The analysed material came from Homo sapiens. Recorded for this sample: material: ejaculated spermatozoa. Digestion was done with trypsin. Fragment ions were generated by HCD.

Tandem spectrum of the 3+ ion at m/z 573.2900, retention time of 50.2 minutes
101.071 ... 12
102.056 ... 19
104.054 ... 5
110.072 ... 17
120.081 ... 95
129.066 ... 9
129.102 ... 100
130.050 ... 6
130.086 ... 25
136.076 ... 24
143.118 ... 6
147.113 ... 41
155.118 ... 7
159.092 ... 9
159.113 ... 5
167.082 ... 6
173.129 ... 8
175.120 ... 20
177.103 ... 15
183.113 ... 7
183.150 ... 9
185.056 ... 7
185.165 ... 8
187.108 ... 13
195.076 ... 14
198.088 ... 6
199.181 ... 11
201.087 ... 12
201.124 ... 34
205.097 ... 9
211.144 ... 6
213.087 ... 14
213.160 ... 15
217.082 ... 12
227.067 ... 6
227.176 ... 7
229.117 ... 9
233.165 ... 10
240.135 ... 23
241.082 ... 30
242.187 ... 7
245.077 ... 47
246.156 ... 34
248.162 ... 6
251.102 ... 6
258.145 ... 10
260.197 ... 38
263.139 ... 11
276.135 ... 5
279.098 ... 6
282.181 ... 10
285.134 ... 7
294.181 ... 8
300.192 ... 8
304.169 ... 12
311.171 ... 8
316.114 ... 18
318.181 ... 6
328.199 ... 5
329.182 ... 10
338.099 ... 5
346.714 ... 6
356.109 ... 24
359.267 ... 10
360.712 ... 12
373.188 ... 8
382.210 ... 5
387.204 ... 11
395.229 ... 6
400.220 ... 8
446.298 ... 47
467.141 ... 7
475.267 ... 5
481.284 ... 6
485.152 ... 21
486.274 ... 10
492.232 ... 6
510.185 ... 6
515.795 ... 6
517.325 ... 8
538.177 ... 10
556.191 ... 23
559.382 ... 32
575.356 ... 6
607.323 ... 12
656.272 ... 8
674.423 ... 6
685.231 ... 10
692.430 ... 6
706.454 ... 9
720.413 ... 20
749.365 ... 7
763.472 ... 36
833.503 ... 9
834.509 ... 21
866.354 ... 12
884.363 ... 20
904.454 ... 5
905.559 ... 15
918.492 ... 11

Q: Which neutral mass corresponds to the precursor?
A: 1716.848 Da; that is (m/z − 1.00728) times 3.

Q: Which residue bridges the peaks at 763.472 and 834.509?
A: The difference is 71.037, which corresponds to alanine (A), residue mass 71.037.

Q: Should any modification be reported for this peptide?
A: Yes, this peptide carries cyclisation to pyroglutamate on the N-terminus.

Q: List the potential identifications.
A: [Gln->pyro-Glu]-QEDEAEKAAGFISVLK, 90%

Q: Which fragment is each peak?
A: 101.071 Q immonium, 102.056 E immonium, 120.081 F immonium, 129.102 y1-H2O+, 130.086 y1-NH3+, 147.113 y1+, 213.087 a2+, 241.082 b2+, 242.187 y2-H2O+, 260.197 y2+, 276.135 internal AGF, 282.181 internal ISV-H2O, 300.192 internal ISV, 311.171 internal AEK-H2O, 316.114 internal DEA, 318.181 internal GFI, 328.199 internal KAAG, 329.182 internal AEK, 338.099 b3-H2O+, 356.109 b3+, 359.267 y3+, 400.220 internal AEKA, 446.298 y4+, 467.141 b4-H2O+, 485.152 b4+, 517.325 y10++, 538.177 b5-H2O+, 556.191 b5+, 559.382 y5+, 685.231 b6+, 706.454 y6+, 763.472 y7+, 834.509 y8+, 866.354 b8-H2O+, 884.363 b8+

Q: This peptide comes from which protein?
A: Solute carrier family 2, facilitated glucose transporter member 5 (SLC2A5, P22732), residues 252 to 267.

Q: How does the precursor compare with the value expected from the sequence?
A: m/z (calc) = 573.2930; error = -5.2 ppm.